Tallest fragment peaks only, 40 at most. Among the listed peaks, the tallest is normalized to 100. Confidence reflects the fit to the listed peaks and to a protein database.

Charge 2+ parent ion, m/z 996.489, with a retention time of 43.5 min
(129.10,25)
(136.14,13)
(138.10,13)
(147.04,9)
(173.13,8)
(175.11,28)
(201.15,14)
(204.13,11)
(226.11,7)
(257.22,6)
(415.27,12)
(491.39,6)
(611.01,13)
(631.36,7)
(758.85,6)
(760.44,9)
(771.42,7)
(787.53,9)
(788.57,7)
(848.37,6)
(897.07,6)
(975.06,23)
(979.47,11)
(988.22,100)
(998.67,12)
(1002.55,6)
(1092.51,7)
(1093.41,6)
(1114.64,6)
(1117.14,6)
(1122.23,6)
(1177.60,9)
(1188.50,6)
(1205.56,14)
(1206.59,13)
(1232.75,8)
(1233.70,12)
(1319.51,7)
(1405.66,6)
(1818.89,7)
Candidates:
- REESEEGFQIPATITER - fairly high, 90%
Modified residues: none; Elemental formula: C84H134N24O32; Calculated mass: 1990.9596 Da; Share of listed intensity explained: 30%; Species: Mus musculus; Measured neutral mass: 1990.963 Da
Ions assigned:
a1: 129.10
y1: 175.11
b3: 415.27
b5: 631.36
b6: 760.44
y7: 787.53
b9: 1092.51
b9 isotope: 1093.41
a10: 1177.60
b10-NH3: 1188.50
b10: 1205.56
y11: 1232.75
y16-NH3: 1818.89

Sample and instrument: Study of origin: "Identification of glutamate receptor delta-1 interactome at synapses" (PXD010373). The biological material was derived from Mus musculus. Sample details: strain: Swiss; material: brain synaptic membrane fraction; time: postnatal day 15; extract: immunoprecipitation, on-bead tryptic digest. Enzymatic digestion was performed using trypsin. Spectra were acquired by HCD fragmentation; the instrument was Orbitrap Fusion Lumos. Fragment tolerance: 0.5 m/z.